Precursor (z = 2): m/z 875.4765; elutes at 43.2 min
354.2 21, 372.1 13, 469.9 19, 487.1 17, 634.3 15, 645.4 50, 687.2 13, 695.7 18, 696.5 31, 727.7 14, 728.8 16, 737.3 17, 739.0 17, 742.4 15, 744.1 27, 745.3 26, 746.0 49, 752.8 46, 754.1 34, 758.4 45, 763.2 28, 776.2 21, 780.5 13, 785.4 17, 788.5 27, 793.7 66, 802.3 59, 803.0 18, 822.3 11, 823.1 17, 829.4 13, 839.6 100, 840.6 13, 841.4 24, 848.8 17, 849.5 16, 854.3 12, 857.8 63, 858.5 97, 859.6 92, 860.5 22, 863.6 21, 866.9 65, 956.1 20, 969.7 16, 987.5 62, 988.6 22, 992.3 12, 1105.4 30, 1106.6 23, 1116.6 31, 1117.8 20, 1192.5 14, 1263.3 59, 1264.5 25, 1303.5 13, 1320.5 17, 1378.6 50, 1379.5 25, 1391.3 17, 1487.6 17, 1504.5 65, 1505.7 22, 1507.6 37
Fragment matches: [(645.4, "y6"), (758.4, "y7 +L"), (987.5, "y9 +KT"), (1116.6, "y10 +E"), (1263.3, "y11 +F"), (1378.6, "y12 +D"), (1507.6, "y13 +E"), (754.1, "y13²⁺"), (372.1, "b3 +NKE"), (487.1, "b4 +D"), (634.3, "b5 +F"), (763.2, "b6 +E"), (992.3, "b8 +KT"), (1105.4, "b9 +L"), (1192.5, "b10 +S"), (1320.5, "b11 +Q"), (696.5, "b12²⁺ +A"), (1504.5, "b13 +I"), (752.8, "b13²⁺"), (802.3, "b14²⁺ +V"), (841.4, "y8-H2O"), (354.2, "b3-H2O"), (1303.5, "b11-NH3"), (1487.6, "b13-NH3"), (988.6, "y9 13C"), (1117.8, "y10 13C"), (1264.5, "y11 13C"), (1379.5, "y12 13C"), (1505.7, "b13 13C")]
ID: NKEDFEKTLSQAIVK, probability 99%
Modified residues: none
Formula: C77H128N20O26
Precursor error: +4.3 ppm
Intensity explained: 47%
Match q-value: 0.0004
Protein: U2 snRNP-associated SURP motif-containing protein (U2SURP, O15042)
Residues: 404-418
Species: Homo sapiens
Measured neutral mass: 1748.938 Da
Stretches of unproven order: N1-K2, K7-T8

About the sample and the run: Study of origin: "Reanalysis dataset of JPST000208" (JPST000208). This one is from Homo sapiens. Sample conditions: material: cultured cells; health: colorectal cancer; mixed cell lines: SW480 (non-metastatic) and SW620 (metastatic). Peptides were produced with trypsin as the protease. MS/MS acquired on LTQ Orbitrap Velos. Fragments were measured at unit resolution, so match them within 0.5 m/z.